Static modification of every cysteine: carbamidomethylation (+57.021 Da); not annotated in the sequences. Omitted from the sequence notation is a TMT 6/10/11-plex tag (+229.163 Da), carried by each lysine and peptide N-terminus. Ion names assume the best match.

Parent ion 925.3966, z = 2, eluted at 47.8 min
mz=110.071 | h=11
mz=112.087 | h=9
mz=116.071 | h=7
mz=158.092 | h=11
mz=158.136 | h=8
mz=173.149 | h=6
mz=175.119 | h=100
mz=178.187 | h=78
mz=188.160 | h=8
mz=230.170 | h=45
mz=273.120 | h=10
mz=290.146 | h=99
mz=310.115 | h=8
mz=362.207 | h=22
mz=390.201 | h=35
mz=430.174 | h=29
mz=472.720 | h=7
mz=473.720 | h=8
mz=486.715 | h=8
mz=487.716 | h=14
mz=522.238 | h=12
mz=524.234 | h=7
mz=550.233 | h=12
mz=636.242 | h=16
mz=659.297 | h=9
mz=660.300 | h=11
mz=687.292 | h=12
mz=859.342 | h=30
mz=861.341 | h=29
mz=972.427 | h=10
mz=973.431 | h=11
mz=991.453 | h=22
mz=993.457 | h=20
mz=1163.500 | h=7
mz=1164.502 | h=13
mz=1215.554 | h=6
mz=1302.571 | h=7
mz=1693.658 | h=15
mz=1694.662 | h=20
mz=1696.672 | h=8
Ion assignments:
175.12: y1 +R
290.15: y2 +D
636.24: y5 +CAD
991.45: y8 +LLE
1163.50: y10 +GD
390.20: b1 +C
550.23: b2 +C
687.29: b3 +H
859.34: b5 +GD
972.43: b6 +L
486.72: b6 2+
158.09: y1-NH3
273.12: y2-NH3
861.34: y7-NH3
487.72: y8-NH3 2+
362.21: a1
522.24: a2
659.30: a3
310.12: int(HGD)
110.07: Imm-H
112.09: Imm-R-NH3
230.17: whole tag
973.43: b6 13C
Suggested sequence: CCHGDLLECADDR
Assignment confidence: 99%
PTMs: only the fixed ones
Molecular formula: C69[13C]4H117N22[15N]O27S3
Cleavage: one end was not made by the enzyme
Order not fixed by the main ion series: G4-D5, L7-E8, C9-D11

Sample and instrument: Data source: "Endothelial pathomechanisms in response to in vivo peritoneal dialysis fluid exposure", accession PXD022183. This sample is of Homo sapiens origin. The proteins underwent trypsin digestion. Fragmentation was carried out by HCD, with Q Exactive as the instrument.